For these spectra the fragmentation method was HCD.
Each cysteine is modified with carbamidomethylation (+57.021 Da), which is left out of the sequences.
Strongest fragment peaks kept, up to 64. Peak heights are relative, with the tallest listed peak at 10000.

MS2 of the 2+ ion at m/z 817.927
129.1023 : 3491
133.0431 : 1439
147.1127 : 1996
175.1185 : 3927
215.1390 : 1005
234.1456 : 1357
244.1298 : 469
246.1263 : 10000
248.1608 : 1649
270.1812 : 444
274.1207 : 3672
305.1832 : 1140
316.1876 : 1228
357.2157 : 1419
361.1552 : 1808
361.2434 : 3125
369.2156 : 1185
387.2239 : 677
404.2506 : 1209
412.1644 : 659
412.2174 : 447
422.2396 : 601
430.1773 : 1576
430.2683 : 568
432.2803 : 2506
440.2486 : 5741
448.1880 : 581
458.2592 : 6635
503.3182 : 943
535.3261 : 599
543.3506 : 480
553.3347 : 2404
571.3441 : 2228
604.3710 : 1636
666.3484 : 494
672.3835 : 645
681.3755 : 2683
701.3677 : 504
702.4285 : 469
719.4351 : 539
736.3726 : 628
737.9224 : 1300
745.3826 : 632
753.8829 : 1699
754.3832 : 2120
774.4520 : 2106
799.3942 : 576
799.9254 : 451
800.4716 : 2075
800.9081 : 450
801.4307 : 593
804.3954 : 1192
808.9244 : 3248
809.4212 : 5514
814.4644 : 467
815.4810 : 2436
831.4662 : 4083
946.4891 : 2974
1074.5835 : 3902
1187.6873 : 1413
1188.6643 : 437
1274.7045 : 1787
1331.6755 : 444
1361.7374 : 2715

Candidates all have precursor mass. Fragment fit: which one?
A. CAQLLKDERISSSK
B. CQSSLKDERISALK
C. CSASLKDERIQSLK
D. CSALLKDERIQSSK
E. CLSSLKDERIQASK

Candidate E. The counts of b and y ions that match are 4 for A, 2 for B, 2 for C, 4 for D and 17 for E.

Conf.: 0.99
Ion assignments:
m/z 147.11: y1 +K
m/z 234.15: y2 +S
m/z 305.18: y3 +A
m/z 702.43: y6 +RIQ
m/z 831.47: y7 +E
m/z 946.49: y8 +D
m/z 1074.58: y9 +K
m/z 1187.69: y10 +L
m/z 1274.70: y11 +S
m/z 1361.74: y12 +S
m/z 681.38: y12(2+)
m/z 737.92: y13(2+) +L
m/z 274.12: b2 +CL
m/z 361.16: b3 +S
m/z 448.19: b4 +S
m/z 804.40: b7 +LKD
m/z 701.37: b12(2+)
m/z 129.10: y1-H2O
m/z 430.18: b4-H2O
m/z 736.37: b13-NH3(2+)
m/z 133.04: a1
m/z 246.13: a2
m/z 808.92: prec-H2O(2+)
m/z 809.42: prec-NH3(2+)
m/z 244.13: internal-KD
m/z 357.22: internal-LKD